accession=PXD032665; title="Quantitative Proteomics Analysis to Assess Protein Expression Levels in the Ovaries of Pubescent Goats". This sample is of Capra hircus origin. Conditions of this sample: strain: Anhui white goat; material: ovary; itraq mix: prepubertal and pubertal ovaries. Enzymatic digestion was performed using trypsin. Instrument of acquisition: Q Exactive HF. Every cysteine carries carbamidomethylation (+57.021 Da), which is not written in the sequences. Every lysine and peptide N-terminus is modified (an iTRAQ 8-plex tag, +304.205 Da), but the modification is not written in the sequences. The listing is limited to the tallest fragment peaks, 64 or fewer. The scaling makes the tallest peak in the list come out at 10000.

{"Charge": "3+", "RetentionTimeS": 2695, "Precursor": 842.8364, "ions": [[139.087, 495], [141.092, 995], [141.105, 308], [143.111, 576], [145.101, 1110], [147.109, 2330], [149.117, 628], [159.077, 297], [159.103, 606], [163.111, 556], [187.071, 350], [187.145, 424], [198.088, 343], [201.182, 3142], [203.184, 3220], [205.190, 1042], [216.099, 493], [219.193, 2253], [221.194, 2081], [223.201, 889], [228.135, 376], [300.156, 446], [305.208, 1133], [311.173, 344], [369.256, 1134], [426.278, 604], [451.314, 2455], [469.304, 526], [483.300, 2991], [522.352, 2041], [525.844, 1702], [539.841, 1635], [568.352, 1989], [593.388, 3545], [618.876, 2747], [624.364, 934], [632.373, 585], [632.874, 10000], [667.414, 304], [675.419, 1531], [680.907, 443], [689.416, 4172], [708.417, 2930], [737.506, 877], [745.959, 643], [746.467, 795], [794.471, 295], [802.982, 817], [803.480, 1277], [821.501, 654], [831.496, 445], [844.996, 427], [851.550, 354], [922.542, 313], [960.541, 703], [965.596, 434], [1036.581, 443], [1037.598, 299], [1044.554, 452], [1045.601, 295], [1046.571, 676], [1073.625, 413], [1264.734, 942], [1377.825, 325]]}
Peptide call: KNNLGELINTLN[Deamidated]AAK
Probability correct: 99%
Calculated mass: 2525.4945 Da
Matched intensity: 58%
Cleavages seen: 14 of 14
What each peak is:
b_6++	632.874
b_7++	689.416
y_3	593.388
b_3++	483.300
y_4	708.417
y_1	451.314
y_2	522.352
b_5++	568.352
b_4++	539.841
b_9++ isotope	803.480
b_1++	369.256
b_6	1264.734
b_6-NH3++	624.364
b_1	737.506
b_9++	802.982
b_8++ isotope	746.467
y_5	821.501
b_8++	745.959
b_2++	426.278
int. NT	216.099
int. LGE	300.156
y_7	1036.581
b_7-NH3++	680.907
b_3	965.596
b_10-NH3++	844.996
int. NL	228.135
b_2	851.550
int. GE	187.071
int. NT-H2O	198.088
b_7	1377.825
y_6	922.542
int. GE-CO	159.077
b_9-NH3++	794.471